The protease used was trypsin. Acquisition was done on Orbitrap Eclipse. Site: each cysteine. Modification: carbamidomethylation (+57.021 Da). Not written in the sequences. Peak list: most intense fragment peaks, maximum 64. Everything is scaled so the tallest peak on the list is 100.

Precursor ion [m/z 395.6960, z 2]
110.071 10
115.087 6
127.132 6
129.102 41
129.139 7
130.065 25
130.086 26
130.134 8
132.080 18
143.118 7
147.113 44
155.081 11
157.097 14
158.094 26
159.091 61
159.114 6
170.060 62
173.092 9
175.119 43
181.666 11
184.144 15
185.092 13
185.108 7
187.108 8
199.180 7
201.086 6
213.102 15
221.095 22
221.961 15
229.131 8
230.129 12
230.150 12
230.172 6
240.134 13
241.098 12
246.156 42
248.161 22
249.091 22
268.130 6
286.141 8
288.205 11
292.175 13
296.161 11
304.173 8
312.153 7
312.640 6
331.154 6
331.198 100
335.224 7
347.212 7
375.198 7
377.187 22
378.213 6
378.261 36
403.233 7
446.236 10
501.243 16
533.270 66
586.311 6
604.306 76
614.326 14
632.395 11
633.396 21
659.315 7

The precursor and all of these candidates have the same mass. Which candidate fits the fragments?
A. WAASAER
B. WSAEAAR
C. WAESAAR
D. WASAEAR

Answer: D

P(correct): 99%
Marked peaks: 158.094 is y1-NH3, 159.091 is imm(W), 175.119 is y1, 229.131 is y2-NH3, 230.129 is a2, 246.156 is y2, 375.198 is y3, 446.236 is y4, 533.270 is y5, 604.306 is y6